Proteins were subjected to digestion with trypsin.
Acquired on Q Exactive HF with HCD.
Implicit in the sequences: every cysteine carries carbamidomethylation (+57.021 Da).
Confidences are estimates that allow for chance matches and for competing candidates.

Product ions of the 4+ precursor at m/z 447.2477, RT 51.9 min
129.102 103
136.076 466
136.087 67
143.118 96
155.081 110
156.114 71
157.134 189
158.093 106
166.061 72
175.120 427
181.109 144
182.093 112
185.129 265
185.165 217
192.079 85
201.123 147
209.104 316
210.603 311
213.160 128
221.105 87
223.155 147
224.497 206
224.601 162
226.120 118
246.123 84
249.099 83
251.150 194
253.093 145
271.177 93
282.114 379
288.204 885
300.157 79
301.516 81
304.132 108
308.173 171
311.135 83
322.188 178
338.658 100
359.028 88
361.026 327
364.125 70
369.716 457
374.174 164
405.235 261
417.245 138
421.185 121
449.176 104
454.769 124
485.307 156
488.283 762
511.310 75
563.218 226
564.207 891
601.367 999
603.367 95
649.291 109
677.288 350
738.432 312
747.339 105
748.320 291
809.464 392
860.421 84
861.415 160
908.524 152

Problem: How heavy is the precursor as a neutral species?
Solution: The m/z less the proton mass (1.00728), all multiplied by 4, is 1784.962 Da.

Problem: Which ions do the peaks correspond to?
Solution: int(LA-CO) = 157.13; y1-NH3 = 158.09; y1 = 175.12; int(AH-CO) = 181.11; b2-H2O = 182.09; int(LA) = 185.13; int(LV-CO) = 185.17; int(AH) = 209.10; int(LV) = 213.16; int(HI-CO) = 223.16; b4-H2O(2+) = 224.60; int(HI) = 251.15; int(HD) = 253.09; y2-NH3 = 271.18; b5-H2O(2+) = 282.11; y2 = 288.20; int(DLA) = 300.16; int(VAH) = 308.17; b3-H2O = 311.14; int(AHI) = 322.19; b6-H2O(2+) = 338.66; y6(2+) = 369.72; b7-H2O(2+) = 374.17; y7(2+) = 405.24; y3 = 417.25; b4-NH3 = 449.18; y8(2+) = 454.77; y4 = 488.28; y9(2+) = 511.31; b5-H2O = 563.22; b5-NH3 = 564.21; y5 = 601.37; y11(2+) = 603.37; b6-NH3 = 677.29; y6 = 738.43; b7-H2O = 747.34; b7-NH3 = 748.32; y7 = 809.46; b8-H2O = 860.42; b8-NH3 = 861.42; y8 = 908.52

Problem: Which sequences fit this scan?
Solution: QAEHDLALVAHIAELR (99%)